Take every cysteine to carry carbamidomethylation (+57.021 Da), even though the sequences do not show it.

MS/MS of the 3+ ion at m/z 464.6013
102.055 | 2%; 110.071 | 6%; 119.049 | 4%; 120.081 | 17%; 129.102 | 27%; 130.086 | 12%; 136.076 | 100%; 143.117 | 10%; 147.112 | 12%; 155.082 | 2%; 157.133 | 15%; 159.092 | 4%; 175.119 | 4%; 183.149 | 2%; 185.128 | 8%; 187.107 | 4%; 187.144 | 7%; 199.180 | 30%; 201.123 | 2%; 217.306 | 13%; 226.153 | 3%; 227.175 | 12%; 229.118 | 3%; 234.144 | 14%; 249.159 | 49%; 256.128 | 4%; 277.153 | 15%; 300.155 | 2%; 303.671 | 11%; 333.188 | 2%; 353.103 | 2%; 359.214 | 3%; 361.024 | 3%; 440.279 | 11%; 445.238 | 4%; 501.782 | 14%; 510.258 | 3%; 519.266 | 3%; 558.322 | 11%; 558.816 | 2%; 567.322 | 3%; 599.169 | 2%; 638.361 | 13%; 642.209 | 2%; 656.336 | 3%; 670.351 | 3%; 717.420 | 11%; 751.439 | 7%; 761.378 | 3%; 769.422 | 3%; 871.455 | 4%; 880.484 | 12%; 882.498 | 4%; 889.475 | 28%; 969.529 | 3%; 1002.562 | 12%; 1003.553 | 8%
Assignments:
y1 +K	147.112
y2 +S	234.144
y6	717.420
y6++	359.214
y8 +GD	889.475
y8++	445.238
y9 +L	1002.562
y9++	501.782
y10++ +L	558.322
b2 +YL	277.153
y1-H2O	129.102
y1-NH3	130.086
y8-H2O	871.455
a2	249.159
int VS	187.107
int LL-CO	199.180
int LL	227.175
immonium Y	136.076
Candidate peptides:
1. YLLLGDDRIVSK (99%)
Monoisotopic mass: 1390.7820 Da; Precursor mass error: +0.0 ppm; Backbone bonds with an ion: 6 of 11; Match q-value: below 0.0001; Protein: Signal peptidase I (lepB, A0AAX1K2A8); Protein positions: 151-162; Protein's organism: Streptococcus mutans; Stretches of unproven order: Y1-L2, G5-D6, D7-V10

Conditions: The sample was sourced from Streptococcus mutans serotype C. Sample details: material: cytoplasmic membrane; medium: Terleckyj defined medium; genotype: wild type. Protease for the digest: trypsin. Spectrometer: Q Exactive HF.